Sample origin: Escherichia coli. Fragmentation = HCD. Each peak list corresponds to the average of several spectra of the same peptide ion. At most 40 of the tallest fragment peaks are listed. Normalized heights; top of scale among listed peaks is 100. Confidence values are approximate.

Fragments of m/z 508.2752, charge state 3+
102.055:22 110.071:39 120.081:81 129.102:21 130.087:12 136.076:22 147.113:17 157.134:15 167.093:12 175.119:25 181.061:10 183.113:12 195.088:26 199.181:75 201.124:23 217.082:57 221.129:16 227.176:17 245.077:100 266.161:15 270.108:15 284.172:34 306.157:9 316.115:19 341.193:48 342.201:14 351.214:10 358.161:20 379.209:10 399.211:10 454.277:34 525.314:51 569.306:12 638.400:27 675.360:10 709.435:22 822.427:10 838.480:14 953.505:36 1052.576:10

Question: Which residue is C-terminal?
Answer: Lysine, written K.

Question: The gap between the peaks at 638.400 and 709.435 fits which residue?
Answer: A difference of 71.035 is observed; it matches alanine (A), residue mass 71.037.

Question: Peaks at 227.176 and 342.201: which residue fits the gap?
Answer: With a residue mass of 115.027, aspartate (D) matches the gap of 115.025.

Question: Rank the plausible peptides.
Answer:
1. LLDEVDEALALGHK (confidence 99%)

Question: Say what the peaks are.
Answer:
102.055  immonium E
110.071  immonium H
129.102  y1-18
130.087  y1-17
147.113  y1
167.093  int GH-28
195.088  int GH
199.181  a2
217.082  int DE-28
227.176  b2
245.077  int DE
266.161  y2-18
284.172  y2
316.115  int DEA
341.193  y3
342.201  b3
358.161  int LDE
379.209  int ALGH
454.277  y4
525.314  y5
638.400  y6
709.435  y7
838.480  y8
953.505  y9
1052.576  y10

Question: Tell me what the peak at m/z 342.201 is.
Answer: Peak m/z 342.201 -> b3: the first 3 residues (LLD), charge 1+.

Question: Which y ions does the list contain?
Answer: y1, y2, y3, y4, y5, y6, y7, y8, y9 and y10.

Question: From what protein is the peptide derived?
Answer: 5-methyltetrahydropteroyltriglutamate--homocysteine methyltransferase (metE, P25665), residues 143 to 156.

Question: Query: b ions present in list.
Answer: b2 and b3.